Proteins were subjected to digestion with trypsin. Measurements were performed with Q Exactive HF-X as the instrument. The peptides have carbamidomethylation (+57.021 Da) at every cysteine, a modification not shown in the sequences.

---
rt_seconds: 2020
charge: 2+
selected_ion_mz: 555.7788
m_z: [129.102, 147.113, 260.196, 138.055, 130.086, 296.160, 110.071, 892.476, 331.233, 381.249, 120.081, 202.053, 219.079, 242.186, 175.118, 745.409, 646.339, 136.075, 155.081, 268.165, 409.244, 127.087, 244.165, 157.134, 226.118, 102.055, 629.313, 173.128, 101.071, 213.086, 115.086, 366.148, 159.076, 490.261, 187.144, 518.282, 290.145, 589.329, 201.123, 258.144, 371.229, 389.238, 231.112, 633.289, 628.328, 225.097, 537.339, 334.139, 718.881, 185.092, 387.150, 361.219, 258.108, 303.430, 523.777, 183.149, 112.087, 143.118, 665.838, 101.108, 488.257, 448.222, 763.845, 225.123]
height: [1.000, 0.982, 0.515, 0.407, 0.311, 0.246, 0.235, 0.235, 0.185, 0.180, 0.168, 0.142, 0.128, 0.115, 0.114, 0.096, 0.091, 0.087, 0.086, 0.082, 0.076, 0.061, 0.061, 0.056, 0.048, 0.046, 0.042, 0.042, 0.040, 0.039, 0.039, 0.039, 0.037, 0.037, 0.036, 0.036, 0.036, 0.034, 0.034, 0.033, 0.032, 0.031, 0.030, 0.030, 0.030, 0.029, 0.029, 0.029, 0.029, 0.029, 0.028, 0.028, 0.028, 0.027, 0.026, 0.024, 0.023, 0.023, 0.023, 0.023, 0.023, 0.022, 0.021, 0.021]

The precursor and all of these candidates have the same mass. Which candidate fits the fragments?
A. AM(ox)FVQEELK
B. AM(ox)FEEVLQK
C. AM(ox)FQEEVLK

Result: A, AM(ox)FVQEELK. b and y ions matched in the spectrum: 9 for A, 6 for B and 6 for C.

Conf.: secure, 99%
Peaks accounted for:
147.11  y1
260.20  y2
389.24  y3
518.28  y4
646.34  y5
745.41  y6
892.48  y7
219.08  b2
366.15  b3
129.10  y1-H2O
130.09  y1-NH3
242.19  y2-H2O
371.23  y3-H2O
628.33  y5-H2O
629.31  y5-NH3
155.08  b2-CH4SO
523.78  parent-CH4SO^2
387.15  int QEE
101.07  Q immonium
101.11  K immonium
102.06  E immonium
120.08  F immonium